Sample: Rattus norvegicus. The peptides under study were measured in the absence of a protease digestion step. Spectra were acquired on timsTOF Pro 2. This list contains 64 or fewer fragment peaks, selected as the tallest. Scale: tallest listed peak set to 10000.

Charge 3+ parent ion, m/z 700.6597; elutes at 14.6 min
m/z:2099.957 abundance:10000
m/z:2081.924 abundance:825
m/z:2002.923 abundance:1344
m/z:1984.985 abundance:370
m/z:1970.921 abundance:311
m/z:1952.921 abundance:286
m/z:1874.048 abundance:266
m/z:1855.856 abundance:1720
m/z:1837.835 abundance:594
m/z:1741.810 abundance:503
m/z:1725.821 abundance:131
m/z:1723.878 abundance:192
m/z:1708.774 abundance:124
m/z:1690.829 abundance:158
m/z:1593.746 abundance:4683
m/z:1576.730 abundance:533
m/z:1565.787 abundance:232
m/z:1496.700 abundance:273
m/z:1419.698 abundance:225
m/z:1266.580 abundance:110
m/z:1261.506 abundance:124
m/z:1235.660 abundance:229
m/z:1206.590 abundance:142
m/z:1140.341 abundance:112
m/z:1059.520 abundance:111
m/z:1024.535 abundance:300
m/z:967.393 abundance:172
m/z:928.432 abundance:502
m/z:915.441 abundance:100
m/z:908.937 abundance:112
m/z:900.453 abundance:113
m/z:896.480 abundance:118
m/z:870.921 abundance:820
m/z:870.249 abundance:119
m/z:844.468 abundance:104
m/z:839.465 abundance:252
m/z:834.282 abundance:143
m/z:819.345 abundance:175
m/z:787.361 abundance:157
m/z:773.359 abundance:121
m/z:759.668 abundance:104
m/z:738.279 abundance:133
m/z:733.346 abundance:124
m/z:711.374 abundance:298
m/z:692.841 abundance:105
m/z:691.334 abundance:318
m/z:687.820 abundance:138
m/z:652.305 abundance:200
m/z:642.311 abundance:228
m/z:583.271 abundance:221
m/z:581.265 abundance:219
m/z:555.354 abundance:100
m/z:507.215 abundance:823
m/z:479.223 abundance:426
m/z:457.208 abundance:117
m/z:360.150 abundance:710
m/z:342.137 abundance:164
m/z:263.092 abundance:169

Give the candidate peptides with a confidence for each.
PFDFPDDNQNAKKVAAGHE - secure

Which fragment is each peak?
y3 = 342.14, b3 = 360.15, a4 = 479.22, b4 = 507.22, y6 = 583.27, y13++ = 691.33, y7 = 711.37, y8 = 839.47, y16++ = 870.92, y17++ = 928.43, y10 = 1024.54, b11 = 1261.51, y14 = 1496.70, y15-NH3 = 1576.73, y15 = 1593.75, b16-NH3 = 1741.81, y17-H2O = 1837.84, y17 = 1855.86, b18 = 1952.92, y18 = 2002.92, precursor = 2099.96

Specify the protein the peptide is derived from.
Gap junction alpha-1 protein (Gja1, P08050), residues 334 to 352.

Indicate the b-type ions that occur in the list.
b3, b4, b11 and b18.

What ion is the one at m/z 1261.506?
That's b11 at m/z 1261.506, in other words the first 11 residues (PFDFPDDNQNA), charge 1+.